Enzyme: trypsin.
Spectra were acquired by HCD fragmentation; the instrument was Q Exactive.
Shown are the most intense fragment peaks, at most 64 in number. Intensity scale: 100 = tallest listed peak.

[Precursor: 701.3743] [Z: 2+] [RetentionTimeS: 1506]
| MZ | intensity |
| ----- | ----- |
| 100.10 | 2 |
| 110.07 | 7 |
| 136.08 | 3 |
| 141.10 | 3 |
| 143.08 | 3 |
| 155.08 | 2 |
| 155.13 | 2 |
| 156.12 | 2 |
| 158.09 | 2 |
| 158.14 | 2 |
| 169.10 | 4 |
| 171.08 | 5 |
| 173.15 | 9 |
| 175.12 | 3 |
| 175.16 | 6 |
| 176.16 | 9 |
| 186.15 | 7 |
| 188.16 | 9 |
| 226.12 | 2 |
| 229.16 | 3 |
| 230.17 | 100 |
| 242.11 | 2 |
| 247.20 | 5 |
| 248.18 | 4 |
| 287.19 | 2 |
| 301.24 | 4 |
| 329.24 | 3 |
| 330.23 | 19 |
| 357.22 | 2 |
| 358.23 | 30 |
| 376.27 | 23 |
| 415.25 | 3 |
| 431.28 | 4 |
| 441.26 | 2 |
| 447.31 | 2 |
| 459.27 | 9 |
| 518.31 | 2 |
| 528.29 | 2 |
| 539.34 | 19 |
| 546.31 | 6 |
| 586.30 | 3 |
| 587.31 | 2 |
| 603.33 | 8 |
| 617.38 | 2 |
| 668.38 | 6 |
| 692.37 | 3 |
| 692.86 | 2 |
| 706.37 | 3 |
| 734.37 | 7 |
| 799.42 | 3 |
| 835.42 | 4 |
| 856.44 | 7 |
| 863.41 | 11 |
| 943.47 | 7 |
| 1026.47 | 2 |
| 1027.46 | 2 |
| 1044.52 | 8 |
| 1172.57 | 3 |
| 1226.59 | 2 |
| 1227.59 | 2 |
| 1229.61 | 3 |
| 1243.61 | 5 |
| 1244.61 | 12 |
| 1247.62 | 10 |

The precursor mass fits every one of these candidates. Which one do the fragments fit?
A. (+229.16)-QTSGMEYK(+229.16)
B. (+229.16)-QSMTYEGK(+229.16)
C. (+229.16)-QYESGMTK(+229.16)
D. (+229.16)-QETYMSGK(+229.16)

A
Matched fragment ions of the b and y series: 14 for A, 4 for B, 4 for C and 4 for D.

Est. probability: 99%
Fragment matches:
376.27 y1+
539.34 y2+
668.38 y3+
799.42 y4+
856.44 y5+
943.47 y6+
1044.52 y7+
358.23 b1+
459.27 b2+
546.31 b3+
603.33 b4+
734.37 b5+
863.41 b6+
1026.47 b7+
441.26 b2-H2O+
528.29 b3-H2O+
586.30 b4-NH3+
330.23 a1+
431.28 a2+
518.31 a3+
706.37 a5+
835.42 a6+
692.37 parent-H2O++
692.86 parent-NH3++
136.08 imm(Y)
230.17 tag ion